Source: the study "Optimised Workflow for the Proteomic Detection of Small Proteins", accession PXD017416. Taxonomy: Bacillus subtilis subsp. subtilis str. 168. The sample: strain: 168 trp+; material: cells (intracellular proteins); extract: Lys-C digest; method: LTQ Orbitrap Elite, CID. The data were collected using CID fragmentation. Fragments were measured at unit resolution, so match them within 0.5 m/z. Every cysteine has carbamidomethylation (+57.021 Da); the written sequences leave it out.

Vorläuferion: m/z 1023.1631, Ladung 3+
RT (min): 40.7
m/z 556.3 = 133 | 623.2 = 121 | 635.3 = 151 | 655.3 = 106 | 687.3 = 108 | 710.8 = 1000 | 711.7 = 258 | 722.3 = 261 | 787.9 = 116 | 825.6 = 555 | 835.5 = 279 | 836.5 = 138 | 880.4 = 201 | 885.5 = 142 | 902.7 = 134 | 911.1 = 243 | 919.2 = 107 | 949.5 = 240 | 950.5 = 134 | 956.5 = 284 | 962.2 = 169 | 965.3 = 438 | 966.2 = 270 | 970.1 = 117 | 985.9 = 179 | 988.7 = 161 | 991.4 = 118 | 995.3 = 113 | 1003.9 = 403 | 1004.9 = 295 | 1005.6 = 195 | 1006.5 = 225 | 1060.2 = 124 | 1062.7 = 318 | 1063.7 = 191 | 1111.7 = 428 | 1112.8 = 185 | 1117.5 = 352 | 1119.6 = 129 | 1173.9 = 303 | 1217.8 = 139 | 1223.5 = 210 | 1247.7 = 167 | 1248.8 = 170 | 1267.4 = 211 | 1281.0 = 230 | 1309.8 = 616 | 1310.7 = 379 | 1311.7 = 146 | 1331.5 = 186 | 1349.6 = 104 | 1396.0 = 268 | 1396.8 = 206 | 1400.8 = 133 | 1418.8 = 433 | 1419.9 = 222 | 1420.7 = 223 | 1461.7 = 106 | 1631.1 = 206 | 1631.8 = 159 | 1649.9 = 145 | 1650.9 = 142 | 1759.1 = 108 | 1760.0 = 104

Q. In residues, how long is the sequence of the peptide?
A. It has 28 residues.

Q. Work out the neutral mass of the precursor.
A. The m/z less the proton mass (1.00728), all multiplied by 3, is 3066.467 Da.

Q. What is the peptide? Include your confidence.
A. LAEGHDVINLGQGNPDQPTPEHIVEEMK, 99%

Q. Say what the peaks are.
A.
556.3  y9(2+)
623.2  b6
635.3  y5
722.3  b7
825.6  y14(2+)
835.5  b8
836.5  b8 isotope
885.5  y7
911.1  y16(2+)
919.2  y25(3+)
949.5  b9
950.5  b9 isotope
970.1  b19-H2O(2+)
985.9  y27(3+)
1003.9  y18(2+)
1060.2  y19(2+)
1062.7  b10
1063.7  b10 isotope
1111.7  y9
1112.8  y9 isotope
1117.5  y20(2+)
1119.6  b11
1173.9  y21(2+)
1223.5  y22(2+)
1247.7  b12
1281.0  y23(2+)
1309.8  y11
1310.7  y11 isotope
1331.5  b25(2+)
1349.6  y24(2+)
1396.0  b26(2+)
1400.8  b14-H2O
1418.8  b14
1419.9  b14 isotope
1649.9  y14
1650.9  y14 isotope